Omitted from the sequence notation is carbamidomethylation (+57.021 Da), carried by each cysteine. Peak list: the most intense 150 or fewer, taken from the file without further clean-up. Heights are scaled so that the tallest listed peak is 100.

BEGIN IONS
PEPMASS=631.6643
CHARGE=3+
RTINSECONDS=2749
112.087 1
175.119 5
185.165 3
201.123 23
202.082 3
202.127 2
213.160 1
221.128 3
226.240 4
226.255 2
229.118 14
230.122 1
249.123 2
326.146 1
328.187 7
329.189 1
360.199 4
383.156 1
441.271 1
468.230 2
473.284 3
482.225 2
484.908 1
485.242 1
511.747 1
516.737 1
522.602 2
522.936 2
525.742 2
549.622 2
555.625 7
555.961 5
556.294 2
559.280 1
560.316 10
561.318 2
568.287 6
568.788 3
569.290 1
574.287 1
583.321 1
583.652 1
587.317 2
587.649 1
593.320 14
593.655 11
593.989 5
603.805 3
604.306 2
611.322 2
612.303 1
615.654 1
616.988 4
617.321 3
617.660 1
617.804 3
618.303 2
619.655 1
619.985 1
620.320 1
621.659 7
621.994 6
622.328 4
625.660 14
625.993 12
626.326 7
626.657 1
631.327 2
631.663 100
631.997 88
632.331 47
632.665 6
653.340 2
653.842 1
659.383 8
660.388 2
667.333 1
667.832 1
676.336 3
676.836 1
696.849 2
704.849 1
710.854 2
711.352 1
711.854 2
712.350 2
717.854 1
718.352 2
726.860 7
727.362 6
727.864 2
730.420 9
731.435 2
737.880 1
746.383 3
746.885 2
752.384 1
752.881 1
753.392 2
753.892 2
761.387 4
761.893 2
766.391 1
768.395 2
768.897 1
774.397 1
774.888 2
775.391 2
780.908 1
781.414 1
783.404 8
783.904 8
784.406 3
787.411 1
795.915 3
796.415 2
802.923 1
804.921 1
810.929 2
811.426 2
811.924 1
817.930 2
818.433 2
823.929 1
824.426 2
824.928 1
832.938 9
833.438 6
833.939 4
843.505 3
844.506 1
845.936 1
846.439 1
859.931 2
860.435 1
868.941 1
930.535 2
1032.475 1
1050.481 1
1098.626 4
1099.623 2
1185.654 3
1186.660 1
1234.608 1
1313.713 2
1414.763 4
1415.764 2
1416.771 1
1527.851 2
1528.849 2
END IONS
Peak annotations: nothing assigned
Leading candidate: unidentified

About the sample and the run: The sample derives from Homo sapiens. The study maps the distribution of big tau, a longer tau isoform containing exon 4a-long of MAPT, across human central and peripheral nervous tissues by mass spectrometry. These runs analyse tryptic digests of human spinal cord, sciatic nerve and brain tissue to confirm the big tau sequence. Protease: trypsin. Measured on Orbitrap Exploris 480 (HCD).